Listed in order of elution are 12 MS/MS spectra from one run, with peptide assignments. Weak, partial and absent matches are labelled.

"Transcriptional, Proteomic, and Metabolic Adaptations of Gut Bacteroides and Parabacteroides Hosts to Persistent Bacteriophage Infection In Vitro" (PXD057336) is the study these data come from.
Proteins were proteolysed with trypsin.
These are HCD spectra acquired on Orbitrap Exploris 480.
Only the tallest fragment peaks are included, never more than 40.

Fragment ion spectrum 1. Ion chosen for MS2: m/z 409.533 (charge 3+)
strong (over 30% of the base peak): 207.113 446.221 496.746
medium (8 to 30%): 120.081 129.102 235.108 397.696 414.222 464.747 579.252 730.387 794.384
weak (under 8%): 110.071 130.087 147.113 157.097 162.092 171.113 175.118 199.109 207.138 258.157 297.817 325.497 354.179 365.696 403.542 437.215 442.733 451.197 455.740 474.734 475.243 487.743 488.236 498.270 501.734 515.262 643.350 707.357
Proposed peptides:
- SFTPSKQEM(ox)R (0.99)
Mods: oxidation on M9; Formula: C51H83N15O18S; Monoisotopic mass: 1225.5761 Da; Residues whose order the peaks leave open: S1-F2, E8-M9
What each peak is: 120.081 = immonium F, 171.113 = TP-CO internal, 175.118 = y1, 199.109 = TP internal, 207.113 = a2, 235.108 = b2, 258.157 = y2-CH4SO, 297.817 = y7 3+, 354.179 = y5 2+, 365.696 = y6-CH4SO 2+, 397.696 = y6 2+, 414.222 = y7-CH4SO 2+, 437.215 = y7-H2O 2+, 446.221 = y7 2+, 451.197 = y3, 464.747 = y8-CH4SO 2+, 487.743 = y8-H2O 2+, 488.236 = y8-NH3 2+, 496.746 = y8 2+, 515.262 = y4-CH4SO, 579.252 = y4, 643.350 = y5-CH4SO, 707.357 = y5, 730.387 = y6-CH4SO, 794.384 = y6

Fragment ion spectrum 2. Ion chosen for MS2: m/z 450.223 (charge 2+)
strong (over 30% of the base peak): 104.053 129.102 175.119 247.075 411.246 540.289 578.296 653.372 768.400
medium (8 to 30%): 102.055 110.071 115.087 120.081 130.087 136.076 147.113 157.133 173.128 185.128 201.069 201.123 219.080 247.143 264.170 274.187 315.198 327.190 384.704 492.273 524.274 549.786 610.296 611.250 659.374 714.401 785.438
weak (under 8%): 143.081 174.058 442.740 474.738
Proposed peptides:
- MDIEHVR (0.99)
Mods: none; Formula: C37H62N12O12S; Monoisotopic mass: 898.4331 Da; Residues whose order the peaks leave open: none
What each peak is: 102.055 = immonium E, 104.053 = immonium M, 110.071 = immonium H, 175.119 = y1, 219.080 = a2, 247.075 = b2, 274.187 = y2, 327.190 = y5 2+, 384.704 = y6 2+, 411.246 = y3, 540.289 = y4, 653.372 = y5, 768.400 = y6

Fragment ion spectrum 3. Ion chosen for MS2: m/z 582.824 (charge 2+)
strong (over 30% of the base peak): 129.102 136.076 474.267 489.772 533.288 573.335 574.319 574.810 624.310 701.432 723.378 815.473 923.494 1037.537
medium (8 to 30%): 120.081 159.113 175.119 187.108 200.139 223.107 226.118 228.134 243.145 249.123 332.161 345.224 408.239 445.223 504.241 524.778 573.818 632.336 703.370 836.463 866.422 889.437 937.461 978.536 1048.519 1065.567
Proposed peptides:
- VSYNKVELGR (0.99)
Mods: none; Formula: C51H85N15O16; Monoisotopic mass: 1163.6299 Da; Residues whose order the peaks leave open: L8-G9
What each peak is: 136.076 = immonium Y, 159.113 = a2, 175.119 = y1, 187.108 = b2, 243.145 = NK internal, 332.161 = b3-H2O, 345.224 = y3, 408.239 = y7 2+, 474.267 = y4, 489.772 = y8 2+, 524.778 = y9-NH3 2+, 533.288 = y9 2+, 573.335 = y5, 573.818 = precursor-H2O 2+, 701.432 = y6, 815.473 = y7, 978.536 = y8, 1065.567 = y9

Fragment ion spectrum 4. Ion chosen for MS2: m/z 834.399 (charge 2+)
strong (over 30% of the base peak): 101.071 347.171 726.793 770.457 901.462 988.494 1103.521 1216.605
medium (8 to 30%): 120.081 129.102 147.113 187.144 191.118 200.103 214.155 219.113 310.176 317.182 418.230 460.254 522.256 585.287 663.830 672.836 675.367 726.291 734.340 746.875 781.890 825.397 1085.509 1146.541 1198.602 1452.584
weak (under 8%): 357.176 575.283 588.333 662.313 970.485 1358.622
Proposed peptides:
- SLTSGQWKEEPDYK (0.90)
Mods: none; Formula: C74H110N18O26; Monoisotopic mass: 1666.7839 Da; Residues whose order the peaks leave open: S1-L2, T3-E10, P11-D12
What each peak is: 101.071 = immonium Q, 129.102 = y1-H2O, 147.113 = y1, 310.176 = y2, 522.256 = y4, 734.340 = y12 2+, 825.397 = precursor-H2O 2+, 1146.541 = b10, 1358.622 = b12

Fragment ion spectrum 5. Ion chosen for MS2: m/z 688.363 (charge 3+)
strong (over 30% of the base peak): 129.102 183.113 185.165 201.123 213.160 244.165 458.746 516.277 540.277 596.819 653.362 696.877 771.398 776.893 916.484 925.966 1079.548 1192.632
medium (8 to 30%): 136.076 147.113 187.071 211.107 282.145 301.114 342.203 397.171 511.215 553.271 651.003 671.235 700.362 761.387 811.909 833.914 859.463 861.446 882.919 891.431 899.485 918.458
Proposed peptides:
- IVEVTHEEVQKAADAAQPK (0.99)
Mods: none; Formula: C89H147N25O31; Monoisotopic mass: 2062.0695 Da; Residues whose order the peaks leave open: I1-V2, H6-Q10, A13-Q17
What each peak is: 129.102 = y1-H2O, 147.113 = y1, 185.165 = a2, 213.160 = b2, 244.165 = y2, 342.203 = b3, 700.362 = y7, 761.387 = y14 2+, 771.398 = y8, 811.909 = y15 2+, 861.446 = y16 2+, 899.485 = y9, 925.966 = y17 2+

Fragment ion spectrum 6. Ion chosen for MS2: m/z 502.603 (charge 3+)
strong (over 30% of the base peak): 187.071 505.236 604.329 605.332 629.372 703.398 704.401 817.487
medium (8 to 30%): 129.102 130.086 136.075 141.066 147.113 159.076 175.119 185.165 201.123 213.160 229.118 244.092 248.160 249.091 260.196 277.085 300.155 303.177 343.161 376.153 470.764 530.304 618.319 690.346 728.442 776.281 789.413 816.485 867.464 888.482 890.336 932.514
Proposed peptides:
- SPKVYDVVISDGAR (0.90)
Mods: none; Formula: C66H108N18O22; Monoisotopic mass: 1504.7886 Da; Protein match: Galactokinase (galK, A0A412PBX2); Species: Bacteroides intestinalis; Residues whose order the peaks leave open: S1-D6, S10-D11, G12-A13
What each peak is: 136.075 = immonium Y, 175.119 = y1, 303.177 = y3, 505.236 = y5, 618.319 = y6, 690.346 = b6, 789.413 = b7, 888.482 = b8
Probable second peptide in the scan: ADIVNEITK, charge 2, m/z 501.78; its peaks: 147.113 = y1, 187.071 = b2, 248.160 = y2, 300.155 = b3, 604.329 = y5, 703.398 = y6, 816.485 = y7

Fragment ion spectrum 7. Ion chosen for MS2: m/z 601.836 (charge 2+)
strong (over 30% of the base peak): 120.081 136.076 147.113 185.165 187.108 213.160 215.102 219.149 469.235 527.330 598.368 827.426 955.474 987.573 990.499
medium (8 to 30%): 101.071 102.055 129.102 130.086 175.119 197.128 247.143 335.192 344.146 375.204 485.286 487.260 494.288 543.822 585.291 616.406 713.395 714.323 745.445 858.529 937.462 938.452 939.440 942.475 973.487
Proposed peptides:
- VLYNDAPVGVR (0.90)
Mods: none; Formula: C54H87N15O16; Monoisotopic mass: 1201.6455 Da; Protein match: DUF3823 domain-containing protein (DWX27_01080, A0A3E4IID7); Species: Bacteroides intestinalis; Residues whose order the peaks leave open: V1-L2, Y3-N4, P7-V10
What each peak is: 136.076 = immonium Y, 175.119 = y1, 185.165 = a2, 213.160 = b2, 527.330 = y5, 598.368 = y6, 713.395 = y7, 990.499 = y9
Probable second peptide in the scan: DVELEKEVLK, charge 2, m/z 601.34; its peaks: 147.113 = y1, 215.102 = b2, 344.146 = b3, 616.406 = y5, 745.445 = y6, 858.529 = y7, 942.475 = b8, 987.573 = y8

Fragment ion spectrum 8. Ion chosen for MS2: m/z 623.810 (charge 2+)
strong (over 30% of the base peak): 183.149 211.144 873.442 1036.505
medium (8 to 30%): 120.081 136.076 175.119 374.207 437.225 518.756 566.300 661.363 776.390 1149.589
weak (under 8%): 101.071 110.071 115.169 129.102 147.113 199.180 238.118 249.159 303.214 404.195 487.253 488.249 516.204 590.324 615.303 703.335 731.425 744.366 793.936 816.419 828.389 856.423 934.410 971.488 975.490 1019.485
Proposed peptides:
- DREDALQMLR (0.90)
Mods: none; Formula: C50H87N17O18S; Monoisotopic mass: 1245.6136 Da; Residues whose order the peaks leave open: E3-D4, A5-Q7, M8-L9
What each peak is: 101.071 = immonium Q, 175.119 = y1, 488.249 = y8 2+, 516.204 = b4, 566.300 = y9 2+, 615.303 = precursor-NH3 2+, 731.425 = y6, 828.389 = b7, 975.490 = y8

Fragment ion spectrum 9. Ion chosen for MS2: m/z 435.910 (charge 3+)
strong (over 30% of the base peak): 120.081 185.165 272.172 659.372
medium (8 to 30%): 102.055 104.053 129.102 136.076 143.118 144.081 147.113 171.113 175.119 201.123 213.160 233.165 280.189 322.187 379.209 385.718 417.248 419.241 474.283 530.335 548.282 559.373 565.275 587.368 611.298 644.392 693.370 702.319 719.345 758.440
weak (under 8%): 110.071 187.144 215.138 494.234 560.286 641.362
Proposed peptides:
- LRFGIGNEFPR (0.90)
Mods: none; Formula: C60H92N18O15; Monoisotopic mass: 1304.6990 Da; Protein match: Peptidyl-tRNA hydrolase (pth, A0A414LI91); Species: Bacteroides intestinalis; Residues whose order the peaks leave open: L1-G4
What each peak is: 102.055 = immonium E, 120.081 = immonium F, 175.119 = y1, 272.172 = y2, 419.241 = y3, 474.283 = b4, 548.282 = y4, 559.373 = a5, 587.368 = b5, 644.392 = b6, 702.319 = y6-NH3, 719.345 = y6, 758.440 = b7

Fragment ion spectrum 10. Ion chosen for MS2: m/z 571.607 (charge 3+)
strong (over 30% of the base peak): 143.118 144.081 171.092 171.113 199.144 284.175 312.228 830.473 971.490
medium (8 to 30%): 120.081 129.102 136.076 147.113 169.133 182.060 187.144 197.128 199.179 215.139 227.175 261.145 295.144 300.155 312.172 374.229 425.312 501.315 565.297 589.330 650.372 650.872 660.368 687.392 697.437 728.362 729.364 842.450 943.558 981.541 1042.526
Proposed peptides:
- DC(cam)YYGTANAPVIVGGR (0.60)
What each peak is: 136.076 = immonium Y, 501.315 = y5, 697.437 = y7

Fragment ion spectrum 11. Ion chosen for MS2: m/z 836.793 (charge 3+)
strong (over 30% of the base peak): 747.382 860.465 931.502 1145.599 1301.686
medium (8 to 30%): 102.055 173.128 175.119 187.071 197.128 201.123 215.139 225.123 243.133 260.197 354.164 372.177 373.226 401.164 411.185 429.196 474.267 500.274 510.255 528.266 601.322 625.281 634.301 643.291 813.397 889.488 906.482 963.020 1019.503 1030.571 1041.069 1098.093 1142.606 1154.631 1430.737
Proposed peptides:
- SLLNGVLVQDRDLNIEKPEDLK (0.90)
Mods: none; Formula: C109H186N30O37; Monoisotopic mass: 2507.3595 Da; Protein match: Bifunctional purine biosynthesis protein PurH (purH, A0A415A727); Species: Bacteroides intestinalis; Residues whose order the peaks leave open: S1-L2, G5-V6, V8-K17, P18-D20, L21-K22
What each peak is: 102.055 = immonium E, 173.128 = a2, 201.123 = b2, 260.197 = y2, 601.322 = y5, 906.482 = y15 2+, 963.020 = y16 2+, 1041.069 = y18 2+, 1098.093 = y19 2+, 1154.631 = y20 2+

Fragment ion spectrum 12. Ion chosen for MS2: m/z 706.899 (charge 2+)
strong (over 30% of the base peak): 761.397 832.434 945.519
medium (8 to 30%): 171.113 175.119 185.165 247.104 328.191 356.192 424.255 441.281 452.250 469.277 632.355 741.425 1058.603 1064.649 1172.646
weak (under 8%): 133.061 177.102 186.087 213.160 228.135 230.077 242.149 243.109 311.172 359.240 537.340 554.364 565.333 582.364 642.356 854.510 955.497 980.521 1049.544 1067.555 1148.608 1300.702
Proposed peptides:
- GFGSPLIVVDGVPR (0.90)
Mods: none; Formula: C65H105N17O18; Monoisotopic mass: 1411.7823 Da; Residues whose order the peaks leave open: G1-S4, P5-L6, V9-P13
What each peak is: 175.119 = y1, 177.102 = a2, 642.356 = y6, 741.425 = y7, 854.510 = y8, 1064.649 = y10
Probable second peptide in the scan: LGANLLAEC(cam)LALR, charge 2, m/z 707.40; its peaks: 171.113 = b2, 242.149 = b3, 356.192 = b4, 359.240 = y3, 469.277 = b5, 582.364 = b6, 632.355 = y5, 761.397 = y6, 832.434 = y7, 945.519 = y8, 1058.603 = y9, 1172.646 = y10, 1300.702 = y12